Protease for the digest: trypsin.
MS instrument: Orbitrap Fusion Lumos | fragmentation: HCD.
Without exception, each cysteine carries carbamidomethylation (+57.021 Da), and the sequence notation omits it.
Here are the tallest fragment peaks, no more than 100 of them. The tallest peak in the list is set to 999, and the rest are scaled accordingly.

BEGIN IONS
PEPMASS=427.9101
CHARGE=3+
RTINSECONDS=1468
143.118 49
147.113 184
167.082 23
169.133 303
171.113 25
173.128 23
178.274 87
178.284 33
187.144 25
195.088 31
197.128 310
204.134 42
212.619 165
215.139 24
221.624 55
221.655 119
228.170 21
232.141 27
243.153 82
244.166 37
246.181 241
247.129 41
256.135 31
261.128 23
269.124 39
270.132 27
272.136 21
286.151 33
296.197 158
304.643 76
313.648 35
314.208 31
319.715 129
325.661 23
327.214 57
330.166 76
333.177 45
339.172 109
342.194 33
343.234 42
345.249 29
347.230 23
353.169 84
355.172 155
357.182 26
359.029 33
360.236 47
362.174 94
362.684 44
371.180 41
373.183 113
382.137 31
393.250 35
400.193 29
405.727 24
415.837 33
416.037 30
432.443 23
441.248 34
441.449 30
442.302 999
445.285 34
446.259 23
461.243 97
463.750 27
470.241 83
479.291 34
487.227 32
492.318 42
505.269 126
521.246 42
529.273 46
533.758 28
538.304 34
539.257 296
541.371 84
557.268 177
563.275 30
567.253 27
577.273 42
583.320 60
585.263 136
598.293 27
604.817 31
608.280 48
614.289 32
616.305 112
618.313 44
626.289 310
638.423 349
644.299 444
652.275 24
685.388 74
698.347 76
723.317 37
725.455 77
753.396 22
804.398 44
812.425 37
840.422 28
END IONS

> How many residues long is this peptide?
Residue count: 12.

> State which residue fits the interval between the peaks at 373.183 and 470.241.
Delta = 97.058; match: proline (P) (residue mass 97.053).

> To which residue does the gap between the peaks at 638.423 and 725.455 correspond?
A residue mass of 87.032, that of serine (S), matches the observed gap of 87.032.

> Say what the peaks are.
y1 +K	147.113
y2 +V	246.181
y3 +V	345.249
y3++	173.128
y4 +P	442.302
y4++	221.655
y5 +V	541.371
y6 +P	638.423
y6++	319.715
y7 +S	725.455
b2 +ER	286.151
b3 +S	373.183
b4 +P	470.241
b5 +S	557.268
b6 +S	644.299
b7++ +P	371.180
b8 +V	840.422
y2-H2O	228.170
b2-NH3	269.124
b3-H2O	355.172
b5-H2O	539.257
b5-H2O++	270.132
b6-H2O	626.289
b6-H2O++	313.648
b7-H2O++	362.174
a5	529.273
a6	616.305
a8	812.425
int(PV-CO)	169.133
int(PV)	197.128
int(VPV)	296.197
int(PVPV)	393.250
int(PVPVV)	492.318

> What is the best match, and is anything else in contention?
ERSPSSPVPVVK
ID confidence: 99%

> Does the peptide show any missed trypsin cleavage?
Count: 1. Location: after R2.

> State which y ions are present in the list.
y1, y2, y3, y4, y5, y6 and y7.